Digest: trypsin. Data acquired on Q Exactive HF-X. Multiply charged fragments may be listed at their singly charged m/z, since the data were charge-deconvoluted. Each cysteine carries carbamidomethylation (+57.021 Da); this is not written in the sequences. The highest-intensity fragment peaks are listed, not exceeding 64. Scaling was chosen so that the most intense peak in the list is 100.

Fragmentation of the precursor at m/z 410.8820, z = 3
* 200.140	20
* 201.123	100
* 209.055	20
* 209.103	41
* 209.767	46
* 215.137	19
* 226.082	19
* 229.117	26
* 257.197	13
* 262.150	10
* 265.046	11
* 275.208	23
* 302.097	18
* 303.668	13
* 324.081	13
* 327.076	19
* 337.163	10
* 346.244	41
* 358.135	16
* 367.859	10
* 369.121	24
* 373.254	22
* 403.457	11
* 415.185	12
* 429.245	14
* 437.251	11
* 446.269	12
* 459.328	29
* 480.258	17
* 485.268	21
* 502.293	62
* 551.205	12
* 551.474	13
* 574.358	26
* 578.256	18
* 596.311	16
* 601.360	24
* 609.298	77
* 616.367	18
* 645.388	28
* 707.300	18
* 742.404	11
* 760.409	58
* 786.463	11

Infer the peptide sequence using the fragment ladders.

The precursor m/z of 410.8820 at charge 3+ translates to a neutral mass of 1229.624 Da.

Reading from the C-terminal end, the y series starts at water plus a proton (19.018):
y2 275.208: +256.190 = a gap consistent with K + K
y3 346.244: +71.036 = A
y4 459.328: +113.084 = L/I
y5 574.358: +115.030 = D
y6 645.388: +71.030 = A
y7 760.409: +115.021 = D
Final y -> MH+: 470.22 = unidentified residues

So far the sequence reads [470.22 Da]DADLA[256.190 Da], with masses in place of the unread parts. I and L are not distinguished.

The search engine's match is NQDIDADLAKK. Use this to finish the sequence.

Gap 470.22 -> NQDI (470.213)
Gap 256.190 -> KK (256.190)
Total: 1229.625 Da calculated, 1229.624 Da from the precursor.

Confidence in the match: 0.99
Matched peaks: b2-NH3 226.082, y2-H2O 257.197, y2 275.208, internal DAD 302.097, y3 346.244, b3 358.135, y8^2 437.251, y4 459.328, y5 574.358, y6 645.388, y7-H2O 742.404, y7 760.409